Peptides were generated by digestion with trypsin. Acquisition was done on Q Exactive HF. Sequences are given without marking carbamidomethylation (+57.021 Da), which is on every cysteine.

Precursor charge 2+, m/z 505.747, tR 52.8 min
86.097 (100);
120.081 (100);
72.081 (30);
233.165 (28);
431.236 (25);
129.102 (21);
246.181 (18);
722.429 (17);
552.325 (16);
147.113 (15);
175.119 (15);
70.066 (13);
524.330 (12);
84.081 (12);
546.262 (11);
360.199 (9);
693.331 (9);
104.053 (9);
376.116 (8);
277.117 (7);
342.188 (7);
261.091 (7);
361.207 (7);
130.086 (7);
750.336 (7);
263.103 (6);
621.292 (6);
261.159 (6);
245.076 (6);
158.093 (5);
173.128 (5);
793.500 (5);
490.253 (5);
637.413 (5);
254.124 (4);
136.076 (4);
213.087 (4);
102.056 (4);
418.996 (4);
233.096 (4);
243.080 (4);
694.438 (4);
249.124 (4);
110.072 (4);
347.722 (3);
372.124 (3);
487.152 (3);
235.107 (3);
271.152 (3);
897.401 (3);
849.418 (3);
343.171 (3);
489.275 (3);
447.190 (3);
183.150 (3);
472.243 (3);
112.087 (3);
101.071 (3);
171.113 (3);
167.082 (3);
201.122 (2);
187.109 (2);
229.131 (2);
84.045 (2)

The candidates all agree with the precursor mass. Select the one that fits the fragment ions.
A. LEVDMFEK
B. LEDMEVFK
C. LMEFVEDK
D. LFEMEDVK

D, peptide LFEMEDVK. Number of matched b and y ions: 2 for A, 2 for B, 3 for C and 8 for D.

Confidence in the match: 99%
Annotated peaks: {"imm. V": 72.081, "imm. E-H2O": 84.045, "imm. K-NH3": 84.081, "imm. L/I": 86.097, "imm. E": 102.056, "imm. M": 104.053, "imm. F": 120.081, "y(1)-H2O": 129.102, "y(1)-NH3": 130.086, "y(1)": 147.113, "int(EM-CO)": 233.096, "a(2)": 233.165, "int(EM-H2O)": 243.080, "int(ED)": 245.076, "y(2)": 246.181, "int(FE-CO)": 249.124, "int(EM)": 261.091, "b(2)": 261.159, "int(FE)": 277.117, "y(3)": 361.207, "int(MED)": 376.116, "y(4)-H2O": 472.243, "y(4)": 490.253, "y(5)": 621.292, "y(6)": 750.336, "y(7)": 897.401}